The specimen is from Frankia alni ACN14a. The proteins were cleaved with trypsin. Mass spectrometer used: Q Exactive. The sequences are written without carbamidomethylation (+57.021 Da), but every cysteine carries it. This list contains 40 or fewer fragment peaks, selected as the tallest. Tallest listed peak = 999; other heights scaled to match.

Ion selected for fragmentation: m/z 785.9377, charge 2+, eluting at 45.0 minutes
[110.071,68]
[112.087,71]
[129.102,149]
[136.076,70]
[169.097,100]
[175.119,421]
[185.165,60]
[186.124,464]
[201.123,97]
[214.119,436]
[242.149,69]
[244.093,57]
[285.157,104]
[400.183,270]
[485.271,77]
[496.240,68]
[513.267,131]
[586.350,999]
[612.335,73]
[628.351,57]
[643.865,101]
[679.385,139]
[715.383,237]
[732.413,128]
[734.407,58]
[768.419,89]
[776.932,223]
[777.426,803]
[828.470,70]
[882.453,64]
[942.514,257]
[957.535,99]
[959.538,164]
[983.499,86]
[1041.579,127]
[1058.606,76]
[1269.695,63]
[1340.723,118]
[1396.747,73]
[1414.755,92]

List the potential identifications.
{"NVADLVNISSVAGRR": 0.99}

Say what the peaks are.
175.119 [y1] | 732.413 [y7] | 959.538 [y9] | 1058.606 [y10] | 586.350 [y11++] | 643.865 [y12++] | 679.385 [y13++] | 214.119 [b2] | 285.157 [b3] | 400.183 [b4] | 513.267 [b5] | 612.335 [b6] | 1396.747 [b14] | 628.351 [y6-NH3] | 715.383 [y7-NH3] | 828.470 [y8-NH3] | 942.514 [y9-NH3] | 1041.579 [y10-NH3] | 1269.695 [y12-NH3] | 1340.723 [y13-NH3] | 496.240 [b5-NH3] | 186.124 [a2] | 485.271 [a5] | 776.932 [prec-H2O++] | 777.426 [prec-NH3++] | 201.123 [int IS] | 112.087 [imm(R-NH3)]

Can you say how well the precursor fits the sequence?
The m/z should be 785.9366 in theory, so the error is +1.4 ppm.

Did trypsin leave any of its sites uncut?
Uncut after R14; total 1.